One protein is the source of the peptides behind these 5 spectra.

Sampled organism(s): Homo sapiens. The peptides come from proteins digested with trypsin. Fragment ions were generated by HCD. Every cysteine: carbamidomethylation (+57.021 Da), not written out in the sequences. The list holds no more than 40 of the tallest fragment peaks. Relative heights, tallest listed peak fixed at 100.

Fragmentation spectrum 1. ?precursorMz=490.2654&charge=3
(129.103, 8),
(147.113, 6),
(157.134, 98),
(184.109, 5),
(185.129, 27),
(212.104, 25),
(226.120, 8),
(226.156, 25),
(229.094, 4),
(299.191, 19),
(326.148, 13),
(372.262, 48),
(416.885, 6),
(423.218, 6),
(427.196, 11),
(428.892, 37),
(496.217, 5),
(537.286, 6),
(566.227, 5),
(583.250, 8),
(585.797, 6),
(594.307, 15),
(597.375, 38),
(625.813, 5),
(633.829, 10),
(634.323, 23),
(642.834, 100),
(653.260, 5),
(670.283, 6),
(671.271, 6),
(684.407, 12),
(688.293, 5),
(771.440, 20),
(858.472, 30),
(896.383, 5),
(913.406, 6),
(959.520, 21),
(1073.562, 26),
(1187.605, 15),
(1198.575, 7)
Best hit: ALPNNTSSSPQPKK - 99%
Explained peaks:
ion	m/z
y1-H2O	129.10
y1	147.11
a2	157.13
int PN-CO	184.11
b2	185.13
int PN	212.10
int PQ	226.12
int PK	226.16
int NN	229.09
y5++	299.19
int PNN	326.15
y3	372.26
int PNNT	427.20
y12+++	428.89
y10++	537.29
y11-NH3++	585.80
y11++	594.31
y5	597.38
y12-H2O++	633.83
y12-NH3++	634.32
y12++	642.83
y6	684.41
y7	771.44
y8	858.47
y9	959.52
y10	1073.56
y11	1187.61

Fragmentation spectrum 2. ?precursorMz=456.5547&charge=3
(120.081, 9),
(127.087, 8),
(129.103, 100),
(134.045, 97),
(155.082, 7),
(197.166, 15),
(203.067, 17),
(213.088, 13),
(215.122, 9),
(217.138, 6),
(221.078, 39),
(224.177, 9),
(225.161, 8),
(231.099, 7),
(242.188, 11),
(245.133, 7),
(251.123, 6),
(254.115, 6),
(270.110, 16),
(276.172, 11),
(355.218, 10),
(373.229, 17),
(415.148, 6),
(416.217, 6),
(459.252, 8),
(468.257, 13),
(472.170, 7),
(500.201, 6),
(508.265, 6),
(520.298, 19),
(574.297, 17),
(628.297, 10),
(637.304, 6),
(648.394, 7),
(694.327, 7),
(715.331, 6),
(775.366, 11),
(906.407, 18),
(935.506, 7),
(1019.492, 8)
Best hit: KLMFKTEGPDSD - 99%
Explained peaks:
ion	m/z
imm. F	120.08
int GP-CO	127.09
y1	134.05
int GP	155.08
y2-H2O	203.07
int PD	213.09
int LM-CO	217.14
y2	221.08
b2-H2O	224.18
b2-NH3	225.16
int TE	231.10
b2	242.19
int LM	245.13
int GPD	270.11
int FK	276.17
b3-H2O	355.22
b3	373.23
y4-H2O	415.15
int KTEG	416.22
b8-H2O++	459.25
b8++	468.26
y5-H2O	472.17
int MFKT	508.27
b4	520.30
b10++	574.30
b5	648.39
b8	935.51

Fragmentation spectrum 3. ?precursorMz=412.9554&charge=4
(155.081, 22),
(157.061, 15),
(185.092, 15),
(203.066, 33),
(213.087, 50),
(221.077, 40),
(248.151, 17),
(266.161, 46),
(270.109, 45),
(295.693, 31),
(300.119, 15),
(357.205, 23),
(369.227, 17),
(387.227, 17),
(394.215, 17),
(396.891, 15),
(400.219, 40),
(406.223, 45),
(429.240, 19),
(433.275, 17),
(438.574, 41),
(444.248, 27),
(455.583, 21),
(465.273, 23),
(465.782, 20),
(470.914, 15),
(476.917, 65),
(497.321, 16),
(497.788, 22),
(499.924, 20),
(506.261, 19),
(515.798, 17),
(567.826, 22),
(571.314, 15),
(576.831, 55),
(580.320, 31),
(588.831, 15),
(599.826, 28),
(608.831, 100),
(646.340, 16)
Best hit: HKKLM(ox)FKTEGPDSD - 98%
Explained peaks:
ion	m/z
int GP	155.08
int PD-CO	185.09
y2-H2O	203.07
int PD	213.09
y2	221.08
b2-H2O	248.15
b2	266.16
int GPD	270.11
int PDS	300.12
b10+++	406.22
b11+++	438.57
b7++	465.27
b12+++	476.92
int FKTE	506.26
b8++	515.80
b9-H2O++	571.31
b9++	580.32
b10-H2O++	599.83
b10++	608.83

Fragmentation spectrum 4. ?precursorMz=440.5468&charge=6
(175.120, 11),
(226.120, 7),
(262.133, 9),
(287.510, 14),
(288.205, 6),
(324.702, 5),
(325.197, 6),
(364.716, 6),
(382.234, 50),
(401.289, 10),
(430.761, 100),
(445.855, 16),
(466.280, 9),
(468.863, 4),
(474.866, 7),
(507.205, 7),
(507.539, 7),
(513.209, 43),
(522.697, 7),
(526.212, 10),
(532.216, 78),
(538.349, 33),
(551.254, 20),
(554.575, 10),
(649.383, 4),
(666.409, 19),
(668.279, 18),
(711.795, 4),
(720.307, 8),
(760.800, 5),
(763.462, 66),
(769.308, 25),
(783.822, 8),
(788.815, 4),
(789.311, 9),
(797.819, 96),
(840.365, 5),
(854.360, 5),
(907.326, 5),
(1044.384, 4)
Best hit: RCPHHERCSDSDGLAPPQHLIR - 99%
Explained peaks:
ion	m/z
y1	175.12
int PQ	226.12
y7+++	287.51
y2	288.21
y5-NH3++	325.20
y6++	382.23
y3	401.29
y7++	430.76
b10+++	445.86
y8++	466.28
b11+++	474.87
b12+++	513.21
b13+++	532.22
y4	538.35
b4	551.25
y5-NH3	649.38
y5	666.41
b10++	668.28
b11++	711.80
b12-NH3++	760.80
y6	763.46
b12++	769.31
b13-H2O++	788.82
b13-NH3++	789.31
b13++	797.82
b14++	854.36

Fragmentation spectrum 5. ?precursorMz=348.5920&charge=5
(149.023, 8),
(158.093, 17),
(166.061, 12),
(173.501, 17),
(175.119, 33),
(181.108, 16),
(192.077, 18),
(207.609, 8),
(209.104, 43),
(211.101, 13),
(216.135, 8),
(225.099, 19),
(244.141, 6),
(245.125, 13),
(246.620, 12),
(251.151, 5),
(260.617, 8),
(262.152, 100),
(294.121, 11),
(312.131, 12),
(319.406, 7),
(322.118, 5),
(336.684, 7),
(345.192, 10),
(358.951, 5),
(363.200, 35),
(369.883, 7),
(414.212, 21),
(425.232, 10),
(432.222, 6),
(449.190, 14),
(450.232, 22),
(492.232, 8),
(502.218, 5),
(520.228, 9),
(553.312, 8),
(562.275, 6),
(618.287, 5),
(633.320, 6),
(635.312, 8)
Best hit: AHSSHLKSKKGQSTSR - 99%
Explained peaks:
ion	m/z
y1-NH3	158.09
y1	175.12
a2	181.11
b2	209.10
int KS	216.14
int HS	225.10
y2-H2O	244.14
y2-NH3	245.13
int HL	251.15
b5++	260.62
y2	262.15
int HSS-H2O	294.12
int HSS	312.13
parent-NH3^5	345.19
y3	363.20
y4-H2O	432.22
int HSSH	449.19
y4	450.23
a5	492.23
b5-H2O	502.22
b5	520.23
y6-NH3	618.29
y6	635.31

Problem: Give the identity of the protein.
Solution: Cellular tumor antigen p53 (TP53, P04637).

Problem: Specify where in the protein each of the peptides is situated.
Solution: RCPHHERCSDSDGLAPPQHLIR (175-196), ALPNNTSSSPQPKK (307-320), AHSSHLKSKKGQSTSR (364-379), HKKLMFKTEGPDSD (380-393), KLMFKTEGPDSD (382-393).

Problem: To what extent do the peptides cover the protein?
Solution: That is 66 of 393 residues, so 17%.